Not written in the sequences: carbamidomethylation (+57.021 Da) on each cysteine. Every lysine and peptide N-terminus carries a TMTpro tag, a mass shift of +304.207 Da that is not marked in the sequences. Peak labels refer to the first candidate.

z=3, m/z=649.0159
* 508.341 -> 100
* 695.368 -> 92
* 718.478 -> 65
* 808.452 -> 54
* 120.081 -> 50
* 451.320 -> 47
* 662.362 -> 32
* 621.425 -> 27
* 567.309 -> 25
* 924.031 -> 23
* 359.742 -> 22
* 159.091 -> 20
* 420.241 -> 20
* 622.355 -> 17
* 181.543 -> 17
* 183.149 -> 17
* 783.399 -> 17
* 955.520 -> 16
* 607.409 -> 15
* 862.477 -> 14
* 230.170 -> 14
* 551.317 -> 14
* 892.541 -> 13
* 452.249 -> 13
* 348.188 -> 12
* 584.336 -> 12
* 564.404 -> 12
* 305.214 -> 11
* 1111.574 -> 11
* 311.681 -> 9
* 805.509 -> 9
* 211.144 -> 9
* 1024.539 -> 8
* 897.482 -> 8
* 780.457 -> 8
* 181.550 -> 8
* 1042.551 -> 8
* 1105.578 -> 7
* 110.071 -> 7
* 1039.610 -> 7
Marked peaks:
- 662.36: y5
- 862.48: y7 +SL
- 1105.58: y9 +GW
- 452.25: b1 +M[Oxidation]
- 551.32: b2 +V
- 622.36: b3 +A
- 897.48: b6 +FAG
- 120.08: imm. F
- 159.09: imm. W
- 305.21: cleaved tag
Leading candidate: M[Oxidation]VAFAGWSLPVQYR
How sure: very strong, 99%
Not ruled out: none close
Modifications: oxidation on M1; Molecular formula: C85[13C]7H138N20[15N]2O22S; Theoretical neutral mass: 1944.0252 Da; Precursor error: +0.3 ppm; Matched intensity: 21%; Bonds covered: 7 of 13; Order not fixed by the main ion series: F4-A5, S8-L9, P10-R14

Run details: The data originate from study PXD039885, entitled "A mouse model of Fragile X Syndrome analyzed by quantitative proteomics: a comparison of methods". This sample is of Mus musculus origin. Sample conditions: material: cerebellum; tmt mix: wild type and Fmr1 knockout. The enzyme used for digestion was trypsin. Instrument: Orbitrap Eclipse (fragmentation by HCD).